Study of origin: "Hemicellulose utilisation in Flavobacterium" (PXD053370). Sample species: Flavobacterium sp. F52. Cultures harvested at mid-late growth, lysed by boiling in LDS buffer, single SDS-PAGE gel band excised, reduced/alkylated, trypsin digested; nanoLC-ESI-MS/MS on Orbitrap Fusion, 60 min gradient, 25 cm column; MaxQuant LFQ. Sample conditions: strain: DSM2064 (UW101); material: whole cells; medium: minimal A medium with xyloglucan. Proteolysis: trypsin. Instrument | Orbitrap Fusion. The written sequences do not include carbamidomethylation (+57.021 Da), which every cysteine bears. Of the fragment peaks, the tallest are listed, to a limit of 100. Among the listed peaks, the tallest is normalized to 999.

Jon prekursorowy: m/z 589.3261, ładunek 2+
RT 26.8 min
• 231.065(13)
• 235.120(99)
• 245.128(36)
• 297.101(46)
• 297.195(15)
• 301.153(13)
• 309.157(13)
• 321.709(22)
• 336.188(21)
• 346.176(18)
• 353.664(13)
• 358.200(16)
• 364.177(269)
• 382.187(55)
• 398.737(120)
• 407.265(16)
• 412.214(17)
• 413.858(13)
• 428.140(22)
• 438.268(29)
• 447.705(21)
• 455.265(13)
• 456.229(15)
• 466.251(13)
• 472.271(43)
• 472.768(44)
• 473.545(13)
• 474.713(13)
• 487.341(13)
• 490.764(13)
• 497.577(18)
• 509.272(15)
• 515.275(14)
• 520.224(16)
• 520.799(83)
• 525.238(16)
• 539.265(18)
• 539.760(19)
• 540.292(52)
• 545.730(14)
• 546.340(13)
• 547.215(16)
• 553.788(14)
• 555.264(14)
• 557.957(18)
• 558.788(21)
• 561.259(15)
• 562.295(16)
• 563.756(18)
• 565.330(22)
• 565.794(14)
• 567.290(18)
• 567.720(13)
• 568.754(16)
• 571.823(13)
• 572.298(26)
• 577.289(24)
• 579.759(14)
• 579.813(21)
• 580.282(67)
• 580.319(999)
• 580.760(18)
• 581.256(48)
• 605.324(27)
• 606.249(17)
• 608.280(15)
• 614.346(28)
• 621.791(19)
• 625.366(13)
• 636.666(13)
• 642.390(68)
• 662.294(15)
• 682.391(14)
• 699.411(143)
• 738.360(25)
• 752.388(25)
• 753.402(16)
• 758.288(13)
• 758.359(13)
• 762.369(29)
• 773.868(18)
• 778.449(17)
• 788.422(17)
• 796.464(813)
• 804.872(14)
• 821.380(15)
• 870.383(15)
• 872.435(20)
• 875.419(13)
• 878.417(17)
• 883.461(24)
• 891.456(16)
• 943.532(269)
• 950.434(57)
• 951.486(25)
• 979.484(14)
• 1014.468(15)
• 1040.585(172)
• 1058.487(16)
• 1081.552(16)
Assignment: HPFPGPGLSIR, almost certain
Modified residues: none
Chemical formula: C55H84N16O13
Monoisotopic mass: 1176.6404 Da
Precursor error: -2.3 ppm
Share of listed intensity explained: 67%
Residues the ladder does not order: P6-R11
Identified fragments: 235.12 is b2 | 245.13 is int PF | 309.16 is int PGPG | 364.18 is b3-18 | 382.19 is b3 | 398.74 is y8^2 | 472.27 is y9^2 | 509.27 is int PGPGLS | 520.80 is y10^2 | 580.32 is prec-18^2 | 625.37 is y6-17 | 642.39 is y6 | 682.39 is y7-17 | 699.41 is y7 | 778.45 is y8-18 | 796.46 is y8 | 872.44 is b9-18 | 943.53 is y9 | 1040.59 is y10